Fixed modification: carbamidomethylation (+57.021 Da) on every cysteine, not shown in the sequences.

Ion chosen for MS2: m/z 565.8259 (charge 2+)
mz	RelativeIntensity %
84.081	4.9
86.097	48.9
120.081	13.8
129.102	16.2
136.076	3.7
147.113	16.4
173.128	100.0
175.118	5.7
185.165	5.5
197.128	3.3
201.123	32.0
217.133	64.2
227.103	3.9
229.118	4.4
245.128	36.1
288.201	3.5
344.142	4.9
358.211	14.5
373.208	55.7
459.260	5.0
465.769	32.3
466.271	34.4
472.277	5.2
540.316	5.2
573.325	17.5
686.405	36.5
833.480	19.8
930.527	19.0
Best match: SIPFLTVPEK [0.99]
Theoretical neutral mass: 1129.6383 Da
Precursor mass error: -0.9 ppm
Matched intensity: 95%
Bond coverage: 7 of 9
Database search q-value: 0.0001
Observed mass: 1129.637 Da
Peak annotations: 147.11 y1, 373.21 y3, 472.28 y4, 573.33 y5, 686.41 y6, 833.48 y7, 930.53 y8, 465.77 y8(2+), 201.12 b2, 129.10 y1-H2O, 540.32 b5-H2O, 173.13 a2, 197.13 internal VP, 217.13 internal PF-CO, 227.10 internal PE, 245.13 internal PF, 358.21 internal IPF, 459.26 internal PFLT, 84.08 imm K-NH3, 86.10 imm L/I, 120.08 imm F, 466.27 y8(2+)+i

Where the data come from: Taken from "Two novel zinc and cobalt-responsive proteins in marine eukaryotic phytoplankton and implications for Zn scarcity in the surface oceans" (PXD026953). Sample details: organism: Thalassiosira pseudonana; strain: CCMP1335; material: whole cells; treatment: zinc added (no cobalt); time: log phase; medium: EDTA-buffered trace metal seawater medium. The proteins were cleaved with trypsin. The measurements were made on Q Exactive.